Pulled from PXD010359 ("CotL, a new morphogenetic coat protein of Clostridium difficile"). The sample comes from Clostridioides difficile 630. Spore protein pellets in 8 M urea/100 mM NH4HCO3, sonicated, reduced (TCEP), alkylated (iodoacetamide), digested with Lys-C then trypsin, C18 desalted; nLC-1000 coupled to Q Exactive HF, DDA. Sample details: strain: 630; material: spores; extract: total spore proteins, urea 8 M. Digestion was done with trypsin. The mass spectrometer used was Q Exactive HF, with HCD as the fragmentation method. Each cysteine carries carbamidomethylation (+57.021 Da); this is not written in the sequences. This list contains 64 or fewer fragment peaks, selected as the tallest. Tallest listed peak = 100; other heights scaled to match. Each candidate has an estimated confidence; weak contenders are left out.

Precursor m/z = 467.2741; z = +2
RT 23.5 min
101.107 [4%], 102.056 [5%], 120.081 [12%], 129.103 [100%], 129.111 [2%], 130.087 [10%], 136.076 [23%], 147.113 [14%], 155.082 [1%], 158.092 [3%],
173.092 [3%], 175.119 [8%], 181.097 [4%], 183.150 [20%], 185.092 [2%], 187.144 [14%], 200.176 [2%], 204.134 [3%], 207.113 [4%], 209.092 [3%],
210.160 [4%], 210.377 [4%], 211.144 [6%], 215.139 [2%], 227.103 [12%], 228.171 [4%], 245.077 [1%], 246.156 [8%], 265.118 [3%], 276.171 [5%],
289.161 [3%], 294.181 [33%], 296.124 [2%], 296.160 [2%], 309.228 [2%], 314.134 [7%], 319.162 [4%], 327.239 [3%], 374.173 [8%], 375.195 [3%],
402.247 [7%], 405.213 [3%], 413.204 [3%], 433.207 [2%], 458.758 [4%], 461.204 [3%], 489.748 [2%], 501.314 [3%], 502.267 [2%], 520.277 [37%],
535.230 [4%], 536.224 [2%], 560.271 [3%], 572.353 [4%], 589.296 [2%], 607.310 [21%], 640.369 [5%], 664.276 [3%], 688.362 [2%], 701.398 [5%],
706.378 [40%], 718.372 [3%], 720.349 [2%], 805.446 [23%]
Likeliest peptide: KVVSPEFK
Confidence: 0.99
Modifications: none; Formula: C44H72N10O12; Share of listed intensity explained: 71%; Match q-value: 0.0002; Protein's organism: Clostridioides difficile; Observed mass: 932.534 Da; Order not fixed by the main ion series: P5-E6
Peak identities: 101.107: a1 | 102.056: imm. E | 120.081: imm. F | 129.103: y1-H2O | 130.087: y1-NH3 | 147.113: y1 | 185.092: internal SP | 200.176: a2 | 209.092: internal PE-H2O | 210.160: b2-H2O | 211.144: b2-NH3 | 227.103: internal PE | 228.171: b2 | 276.171: y2-H2O | 294.181: y2 | 296.124: internal SPE-H2O | 309.228: b3-H2O | 314.134: internal SPE | 327.239: b3 | 374.173: internal PEF | 405.213: y3-H2O | 413.204: internal VSPE | 458.758: p-NH3^2 | 461.204: internal SPEF | 502.267: y4-H2O | 520.277: y4 | 589.296: y5-H2O | 607.310: y5 | 640.369: b6 | 688.362: y6-H2O | 706.378: y6 | 805.446: y7